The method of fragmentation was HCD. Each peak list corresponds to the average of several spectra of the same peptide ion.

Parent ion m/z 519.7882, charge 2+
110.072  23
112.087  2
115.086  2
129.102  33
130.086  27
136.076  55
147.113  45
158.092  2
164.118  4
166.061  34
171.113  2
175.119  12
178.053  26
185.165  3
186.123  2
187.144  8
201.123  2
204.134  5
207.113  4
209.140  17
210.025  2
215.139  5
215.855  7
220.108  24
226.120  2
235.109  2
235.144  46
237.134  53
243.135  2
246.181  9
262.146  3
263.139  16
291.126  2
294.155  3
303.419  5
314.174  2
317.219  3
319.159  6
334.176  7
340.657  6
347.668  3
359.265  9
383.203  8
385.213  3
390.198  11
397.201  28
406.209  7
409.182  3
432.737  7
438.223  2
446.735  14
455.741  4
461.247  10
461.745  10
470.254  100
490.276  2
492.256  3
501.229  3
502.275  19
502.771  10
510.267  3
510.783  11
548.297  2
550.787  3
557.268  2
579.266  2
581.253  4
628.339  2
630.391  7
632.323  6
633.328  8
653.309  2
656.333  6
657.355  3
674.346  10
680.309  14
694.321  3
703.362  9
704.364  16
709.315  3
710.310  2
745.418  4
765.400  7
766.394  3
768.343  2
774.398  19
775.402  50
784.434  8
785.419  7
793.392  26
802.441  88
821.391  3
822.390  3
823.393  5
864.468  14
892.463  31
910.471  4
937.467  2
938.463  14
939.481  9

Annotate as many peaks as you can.
110.07 = H immonium | 112.09 = R-NH3 immonium | 129.10 = y1-H2O | 130.09 = y1-NH3 | 147.11 = y1 | 209.14 = a2 | 237.13 = b2 | 246.18 = y2 | 294.16 = b3 | 340.66 = b6++ | 359.27 = y3 | 385.21 = internal-RDL | 397.20 = b7++ | 409.18 = b4 | 438.22 = b8-NH3++ | 446.74 = b8++ | 461.25 = y8-H2O++ | 461.75 = y8-NH3++ | 470.25 = y8++ | 510.78 = prec-H2O++ | 630.39 = y5 | 680.31 = b6 | 745.42 = y6 | 765.40 = a7 | 766.39 = a7 M+1 | 784.43 = y7-H2O | 785.42 = y7-NH3 | 793.39 = b7 | 802.44 = y7 | 864.47 = a8 | 892.46 = b8

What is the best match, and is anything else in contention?
#1 VHGDRDLVK | near certain, 99%

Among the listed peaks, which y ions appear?
y1, y2, y3, y5, y6, y7 and y8.

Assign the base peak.
What appears at m/z 470.254 is y8++, namely the last 8 residues (HGDRDLVK), charge 2+.

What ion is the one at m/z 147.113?
The identity of the m/z 147.113 peak is y1: the last residue (K), charge 1+.